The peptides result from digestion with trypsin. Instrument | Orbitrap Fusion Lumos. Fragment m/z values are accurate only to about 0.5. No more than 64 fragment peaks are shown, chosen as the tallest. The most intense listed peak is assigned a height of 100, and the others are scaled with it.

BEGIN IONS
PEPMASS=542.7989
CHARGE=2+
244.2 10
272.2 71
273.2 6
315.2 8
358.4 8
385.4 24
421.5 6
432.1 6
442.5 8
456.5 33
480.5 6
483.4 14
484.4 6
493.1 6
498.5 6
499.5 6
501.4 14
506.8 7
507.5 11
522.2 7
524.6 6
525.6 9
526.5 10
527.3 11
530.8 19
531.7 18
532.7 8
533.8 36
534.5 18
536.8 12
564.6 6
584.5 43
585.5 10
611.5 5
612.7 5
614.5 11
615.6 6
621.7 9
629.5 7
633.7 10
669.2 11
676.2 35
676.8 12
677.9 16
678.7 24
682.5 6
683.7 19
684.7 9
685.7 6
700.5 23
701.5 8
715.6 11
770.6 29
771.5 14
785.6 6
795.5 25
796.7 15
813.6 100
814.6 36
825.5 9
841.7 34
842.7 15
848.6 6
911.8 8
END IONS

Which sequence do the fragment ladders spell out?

From precursor m/z 542.7989 and charge 2+, the neutral mass comes to 1083.583 Da.

Take water plus a proton (19.018) as the start and read the y series from the C-terminus:
y2 272.2: +253.2 = tentatively P + R, order unknown
y3 385.4: +113.2 = L/I
y4 456.5: +71.1 = A
y5 584.5: +128.0 = K/Q
y6 683.7: +99.2 = V
y7 770.6: +86.9 = S
y8 841.7: +71.1 = A
Subtract the last y ion from the whole peptide (MH+): 242.9 = tentatively D + K/Q, or E + N, or G + W, or R + S, order unknown

For the b series, read from the N-terminus and start from a proton (1.007):
b2 244.2: +243.2 = tentatively D + K/Q, or E + N, or G + W, or R + S, order unknown
b3 315.2: +71.0 = A
b(n) 501.4: +186.2 = tentatively W, or A + D, or E + G, or S + V, order unknown
b(n) 629.5: +128.1 = K/Q
b(n) 700.5: +71.0 = A
b(n) 813.6: +113.1 = L/I
End of the b ladder to MH+ - H2O: 253.0 = tentatively P + R, order unknown

Combined: [243.2 Da]ASV(K/Q)AL[253.2 Da]. These steps give only the mass of each gap. Leu and Ile weigh the same, so both are written L.

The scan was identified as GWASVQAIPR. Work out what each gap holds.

GW weighs 243.101, for the gap of 243.2.
PR weighs 253.154, for the gap of 253.2.
Its calculated mass is 1083.583 Da, and the precursor gives 1083.583.

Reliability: very strong
Assignments: 244.2 [b2] | 272.2 [y2] | 315.2 [b3] | 385.4 [y3] | 421.5 [y8²⁺] | 456.5 [y4] | 483.4 [b5-H2O] | 501.4 [b5] | 533.8 [p-H2O²⁺] | 584.5 [y5] | 585.5 [y5 M+1] | 611.5 [b6-H2O] | 629.5 [b6] | 682.5 [b7-H2O] | 683.7 [y6] | 684.7 [y6 M+1] | 700.5 [b7] | 701.5 [b7 M+1] | 770.6 [y7] | 771.5 [y7 M+1] | 785.6 [a8] | 795.5 [b8-H2O] | 796.7 [b8-H2O M+1] | 813.6 [b8] | 814.6 [b8 M+1] | 841.7 [y8] | 842.7 [y8 M+1]